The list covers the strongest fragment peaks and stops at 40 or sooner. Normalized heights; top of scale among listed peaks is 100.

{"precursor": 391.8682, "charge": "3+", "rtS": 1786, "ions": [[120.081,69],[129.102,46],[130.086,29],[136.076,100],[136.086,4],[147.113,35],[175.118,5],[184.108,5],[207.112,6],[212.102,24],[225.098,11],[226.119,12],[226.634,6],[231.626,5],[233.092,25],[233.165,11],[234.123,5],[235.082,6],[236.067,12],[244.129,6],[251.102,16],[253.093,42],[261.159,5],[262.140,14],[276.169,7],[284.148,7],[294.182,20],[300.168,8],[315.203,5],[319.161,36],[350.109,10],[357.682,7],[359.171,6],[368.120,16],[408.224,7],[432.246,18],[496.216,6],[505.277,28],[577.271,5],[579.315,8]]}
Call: DHDKVFLGDK, firm
Formula: C52H80N14O17; Share of listed intensity explained: 54%; Cleavages seen: 8 of 9
Interpreted peaks: imm F at 120.081, y1-H2O at 129.102, y1-NH3 at 130.086, y1 at 147.113, a2 at 225.098, FL-CO internal at 233.165, b2-H2O at 235.082, y2-H2O at 244.129, b2 at 253.093, FL internal at 261.159, y2 at 262.140, y3 at 319.161, b3-H2O at 350.109, b3 at 368.120, y4 at 432.246, b4 at 496.216, b5-H2O at 577.271, y5 at 579.315

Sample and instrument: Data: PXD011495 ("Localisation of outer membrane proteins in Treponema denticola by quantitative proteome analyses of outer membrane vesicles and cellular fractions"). Sample from Treponema denticola ATCC 35405. The sample: strain: ATCC 35405. Proteins were proteolysed with trypsin. Acquired on Q Exactive.